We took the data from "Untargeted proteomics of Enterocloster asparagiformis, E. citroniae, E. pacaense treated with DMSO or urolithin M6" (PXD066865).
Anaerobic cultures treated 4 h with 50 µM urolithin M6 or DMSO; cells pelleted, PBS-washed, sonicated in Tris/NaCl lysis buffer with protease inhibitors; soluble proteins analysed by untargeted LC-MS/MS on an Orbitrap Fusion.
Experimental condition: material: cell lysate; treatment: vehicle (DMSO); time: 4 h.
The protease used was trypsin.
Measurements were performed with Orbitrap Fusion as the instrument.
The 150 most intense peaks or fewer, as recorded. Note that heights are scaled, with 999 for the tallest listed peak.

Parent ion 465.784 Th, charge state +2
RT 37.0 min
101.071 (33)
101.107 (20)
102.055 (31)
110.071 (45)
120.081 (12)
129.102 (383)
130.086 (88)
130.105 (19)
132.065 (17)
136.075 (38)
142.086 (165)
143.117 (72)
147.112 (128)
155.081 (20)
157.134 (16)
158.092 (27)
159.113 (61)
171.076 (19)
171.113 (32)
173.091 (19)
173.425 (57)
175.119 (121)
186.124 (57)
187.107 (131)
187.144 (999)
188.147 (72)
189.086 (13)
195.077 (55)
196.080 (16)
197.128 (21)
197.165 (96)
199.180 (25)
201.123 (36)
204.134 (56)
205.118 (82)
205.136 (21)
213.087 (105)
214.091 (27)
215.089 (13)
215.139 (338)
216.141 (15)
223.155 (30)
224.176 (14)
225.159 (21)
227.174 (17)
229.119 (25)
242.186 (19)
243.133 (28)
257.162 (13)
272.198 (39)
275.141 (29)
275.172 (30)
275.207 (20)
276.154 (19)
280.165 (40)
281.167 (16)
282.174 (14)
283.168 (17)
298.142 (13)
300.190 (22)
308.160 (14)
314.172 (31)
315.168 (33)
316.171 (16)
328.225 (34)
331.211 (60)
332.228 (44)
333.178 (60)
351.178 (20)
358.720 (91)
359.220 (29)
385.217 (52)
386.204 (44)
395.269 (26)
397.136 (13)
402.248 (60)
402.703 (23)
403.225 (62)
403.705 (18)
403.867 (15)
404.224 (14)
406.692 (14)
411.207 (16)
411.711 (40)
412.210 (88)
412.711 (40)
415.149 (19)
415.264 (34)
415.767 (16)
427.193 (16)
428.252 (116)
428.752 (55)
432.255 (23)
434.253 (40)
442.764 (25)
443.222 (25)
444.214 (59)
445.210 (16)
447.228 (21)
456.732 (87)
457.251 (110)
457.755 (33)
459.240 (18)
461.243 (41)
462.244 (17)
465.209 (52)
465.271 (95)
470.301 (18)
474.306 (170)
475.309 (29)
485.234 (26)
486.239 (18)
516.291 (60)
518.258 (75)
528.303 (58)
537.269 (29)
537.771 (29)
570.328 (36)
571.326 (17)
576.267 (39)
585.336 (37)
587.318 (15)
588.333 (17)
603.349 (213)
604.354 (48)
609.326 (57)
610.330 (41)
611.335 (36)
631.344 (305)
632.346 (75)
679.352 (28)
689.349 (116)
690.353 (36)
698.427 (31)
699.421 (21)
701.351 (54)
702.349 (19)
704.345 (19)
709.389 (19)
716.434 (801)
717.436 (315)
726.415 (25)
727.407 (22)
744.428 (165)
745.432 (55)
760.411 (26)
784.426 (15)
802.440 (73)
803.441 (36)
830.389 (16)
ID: TILEAAGKK
P(correct): 99%
Modified residues: none | Elemental formula: C41H75N11O13 | Monoisotopic mass: 929.5546 Da | Backbone bonds with an ion: 8 of 8 | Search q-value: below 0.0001 | From protein: UDP-N-acetylmuramoyl-L-alanyl-D-glutamate--2, 6-diaminopimelate ligase (WMQ36_27010, A0ABV1DE09) | Stretches of unproven order: none
Identified fragments:
ion	m/z
y1	147.112
y2	275.207
y3	332.228
y5	474.306
y6	603.349
y7	716.434
y7(2+)	358.720
y8(2+)	415.264
b2	215.139
b3	328.225
b5	528.303
y1-18	129.102
y1-17	130.086
y6-18	585.336
y7-18	698.427
b2-18	197.128
a2	187.144
int(GK)	186.124
int(IL-28)	199.180
int(IL)	227.174
int(LE)	243.133
int(AGK)	257.162
int(LEA)	314.172
Imm-K	101.107
Imm-E	102.055
y1-18 iso1	130.105
a2 iso1	188.147
b2 iso1	216.141
y7(2+) iso1	359.220
y8(2+) iso1	415.767
y5 iso1	475.309
y6 iso1	604.354
y7 iso1	717.436